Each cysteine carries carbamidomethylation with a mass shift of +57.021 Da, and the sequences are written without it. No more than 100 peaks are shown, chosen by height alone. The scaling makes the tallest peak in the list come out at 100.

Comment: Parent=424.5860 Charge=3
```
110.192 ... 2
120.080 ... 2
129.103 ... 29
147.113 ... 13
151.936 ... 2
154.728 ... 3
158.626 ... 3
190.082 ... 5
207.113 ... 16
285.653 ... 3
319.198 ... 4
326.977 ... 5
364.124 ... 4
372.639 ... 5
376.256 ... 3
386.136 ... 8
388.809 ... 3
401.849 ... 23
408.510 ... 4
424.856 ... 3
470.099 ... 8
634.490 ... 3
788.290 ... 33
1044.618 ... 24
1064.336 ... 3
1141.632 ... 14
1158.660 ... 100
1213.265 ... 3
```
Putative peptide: INGREINVTKK
Estimated confidence: almost certain, 99%
Mods: none
Chemical formula: C54H98N18O17
Calculated mass: 1270.7357 Da
Mass error: +0.3 ppm
Explained intensity: 57%
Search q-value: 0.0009
From protein: ATP-dependent zinc metalloprotease FtsH (ftsH, Q8X9L0)
Residues: 51-61
Observed mass: 1270.736 Da
Stretches of unproven order: G3-E5, I6-V8, T9-K10
Annotated peaks:
129.103 → y1-H2O
147.113 → y1
285.653 → b5 2+
376.256 → y3
1044.618 → y9
1141.632 → y10-NH3
1158.660 → y10

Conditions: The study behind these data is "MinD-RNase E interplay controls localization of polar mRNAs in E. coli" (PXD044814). The sample under study is from Escherichia coli. Peptides were produced with trypsin as the protease. These spectra were measured on Q Exactive Plus. Processing: isotope clusters collapsed and converted to charge 1; other peaks left as measured.